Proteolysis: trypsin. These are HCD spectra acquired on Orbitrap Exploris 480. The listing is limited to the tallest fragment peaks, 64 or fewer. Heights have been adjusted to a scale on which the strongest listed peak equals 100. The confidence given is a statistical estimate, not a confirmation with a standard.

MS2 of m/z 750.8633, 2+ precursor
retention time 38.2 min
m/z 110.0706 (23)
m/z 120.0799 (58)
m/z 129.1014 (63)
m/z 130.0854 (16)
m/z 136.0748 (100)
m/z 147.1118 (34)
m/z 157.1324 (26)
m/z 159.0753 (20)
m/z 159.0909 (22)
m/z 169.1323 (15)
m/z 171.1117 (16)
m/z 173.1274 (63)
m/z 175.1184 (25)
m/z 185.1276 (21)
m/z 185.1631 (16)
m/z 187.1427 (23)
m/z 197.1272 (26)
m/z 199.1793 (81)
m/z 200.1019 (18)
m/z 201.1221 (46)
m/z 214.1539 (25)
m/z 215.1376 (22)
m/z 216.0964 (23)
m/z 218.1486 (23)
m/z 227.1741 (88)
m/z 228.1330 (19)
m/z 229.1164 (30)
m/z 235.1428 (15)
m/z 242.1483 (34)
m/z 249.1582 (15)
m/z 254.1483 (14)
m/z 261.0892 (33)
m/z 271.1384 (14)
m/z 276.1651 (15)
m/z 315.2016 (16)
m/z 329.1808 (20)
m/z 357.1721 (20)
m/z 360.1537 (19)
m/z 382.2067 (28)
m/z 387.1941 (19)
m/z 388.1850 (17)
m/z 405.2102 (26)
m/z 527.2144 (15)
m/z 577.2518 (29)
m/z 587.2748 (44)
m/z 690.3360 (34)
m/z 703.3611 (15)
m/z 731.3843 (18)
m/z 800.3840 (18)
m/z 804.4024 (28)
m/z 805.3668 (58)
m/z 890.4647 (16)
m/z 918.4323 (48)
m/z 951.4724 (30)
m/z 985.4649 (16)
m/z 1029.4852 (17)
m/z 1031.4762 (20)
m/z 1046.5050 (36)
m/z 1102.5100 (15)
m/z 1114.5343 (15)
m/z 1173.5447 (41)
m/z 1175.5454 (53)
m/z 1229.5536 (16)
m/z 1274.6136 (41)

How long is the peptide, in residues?
14 residues in total.

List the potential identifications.
  ASLDYFTGDELAAK, probability 99%

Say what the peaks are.
120.0799 -> imm(F), 129.1014 -> y1-H2O, 130.0854 -> y1-NH3, 136.0748 -> imm(Y), 147.1118 -> y1, 159.0753 -> b2, 201.1221 -> y2-NH3, 218.1486 -> y2, 254.1483 -> b3-H2O, 703.3611 -> y7, 804.4024 -> y8, 951.4724 -> y9, 1114.5343 -> y10, 1229.5536 -> y11

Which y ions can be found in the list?
y1, y2, y7, y8, y9, y10 and y11.

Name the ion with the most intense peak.
That peak, m/z 136.0748, is imm(Y): the immonium ion of tyrosine.